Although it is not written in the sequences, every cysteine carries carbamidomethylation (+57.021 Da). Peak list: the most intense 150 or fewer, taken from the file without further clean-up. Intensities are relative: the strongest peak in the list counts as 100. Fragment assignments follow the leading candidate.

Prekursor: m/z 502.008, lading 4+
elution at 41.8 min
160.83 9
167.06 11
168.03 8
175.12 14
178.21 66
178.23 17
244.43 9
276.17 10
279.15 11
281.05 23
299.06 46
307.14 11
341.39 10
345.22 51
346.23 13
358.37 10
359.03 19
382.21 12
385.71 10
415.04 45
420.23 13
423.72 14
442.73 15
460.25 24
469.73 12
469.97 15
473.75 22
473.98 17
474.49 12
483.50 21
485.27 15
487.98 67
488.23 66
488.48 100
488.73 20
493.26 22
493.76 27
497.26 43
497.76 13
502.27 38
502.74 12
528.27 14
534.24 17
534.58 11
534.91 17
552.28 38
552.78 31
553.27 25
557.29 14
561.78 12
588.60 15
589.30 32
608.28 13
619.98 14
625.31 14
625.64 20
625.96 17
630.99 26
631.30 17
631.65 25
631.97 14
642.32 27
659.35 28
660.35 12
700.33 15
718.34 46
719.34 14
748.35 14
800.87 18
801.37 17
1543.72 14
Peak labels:
175.12: y1 +R
345.22: y3 +GL
460.25: y4 +D
589.30: y5 +E
718.34: y6 +E
423.72: y7^2 +K
497.26: y8^2 +F
528.27: b4
642.32: b5 +N
442.73: b6^2 +K(gg)
700.33: y6-18
552.28: y9-18^2
382.21: b3-17
346.23: y3 isotope
497.76: y8^2 isotope
552.78: y9-18^2 isotope
Rank 1: LREENK(gg)QFKEEDGLR
ID confidence: 98%
Modifications: a diglycine remnant of ubiquitin on K6 | Explained intensity: 25% | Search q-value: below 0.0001

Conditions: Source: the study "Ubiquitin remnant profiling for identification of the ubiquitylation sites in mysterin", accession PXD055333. Biological source: Homo sapiens. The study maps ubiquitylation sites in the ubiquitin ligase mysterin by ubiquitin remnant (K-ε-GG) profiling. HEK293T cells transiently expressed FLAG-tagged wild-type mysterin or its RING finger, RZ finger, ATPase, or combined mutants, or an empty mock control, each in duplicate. Conditions of this sample: strain: HEK293T; material: cells; genotype: mysterin wild type overexpression; extract: K-ε-GG ubiquitin remnant peptide enrichment. The proteins were cleaved with trypsin. Measured on Orbitrap Fusion Lumos (HCD).